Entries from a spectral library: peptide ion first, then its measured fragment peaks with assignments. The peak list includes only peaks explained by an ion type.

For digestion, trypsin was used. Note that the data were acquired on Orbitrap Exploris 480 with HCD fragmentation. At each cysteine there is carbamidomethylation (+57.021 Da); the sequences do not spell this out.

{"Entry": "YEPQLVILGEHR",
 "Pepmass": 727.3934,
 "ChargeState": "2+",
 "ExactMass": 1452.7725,
 "mz_values": [136.076, 175.119, 185.166, 198.124, 213.159, 226.119, 265.118, 293.113, 312.179, 339.203, 438.272, 441.217, 498.242, 518.228, 523.814, 524.304, 532.814, 551.359, 572.832, 581.345, 594.299, 611.326, 664.444, 724.411, 730.374, 823.479, 936.563, 1047.593, 1064.619, 1161.674],
 "intensity_values": [81, 35, 7, 20, 9, 100, 44, 39, 24, 57, 30, 6, 48, 4, 7, 8, 5, 11, 6, 80, 4, 54, 4, 88, 5, 89, 95, 7, 21, 65],
 "assignment": ["imm. Y", "y1", "internal LV-CO", "internal PQ-CO", "internal LV", "internal PQ", "a2", "b2", "y2", "internal PQL", "internal PQLV", "y3", "y4", "b4", "y9-H2O²⁺", "y9-NH3²⁺", "y9²⁺", "internal PQLVI", "y10-NH3²⁺", "y10²⁺", "y5-NH3", "y5", "internal PQLVIL", "y6", "b6", "y7", "y8", "y9-NH3", "y9", "y10"]}
How sure: 0.99